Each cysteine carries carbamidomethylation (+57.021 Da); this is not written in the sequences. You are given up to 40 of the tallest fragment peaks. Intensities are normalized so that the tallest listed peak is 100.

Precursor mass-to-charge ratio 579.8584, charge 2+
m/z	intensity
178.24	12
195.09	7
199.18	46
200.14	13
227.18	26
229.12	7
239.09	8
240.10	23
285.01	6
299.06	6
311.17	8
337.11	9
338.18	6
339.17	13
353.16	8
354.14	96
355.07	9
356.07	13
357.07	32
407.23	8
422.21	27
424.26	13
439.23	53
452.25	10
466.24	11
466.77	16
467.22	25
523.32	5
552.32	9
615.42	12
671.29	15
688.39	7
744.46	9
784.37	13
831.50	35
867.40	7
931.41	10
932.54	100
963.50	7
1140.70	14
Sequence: LLTSEGGLLKK (about even, 50%); LLTSEGGILKK (about even, 50%)
Neutral mass: 1157.702 Da
Identified fragments (best match): [(199.18, "a2+"), (227.18, "b2+"), (466.77, "y9++"), (523.32, "y10++"), (615.42, "y6+"), (744.46, "y7+"), (831.50, "y8+"), (932.54, "y9+")]

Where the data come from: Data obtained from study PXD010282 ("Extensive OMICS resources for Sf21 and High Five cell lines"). Species in the dataset: Spodoptera frugiperda and Trichoplusia ni. Protease for the digest: trypsin. Note that fragments of known charge are reported as if singly charged.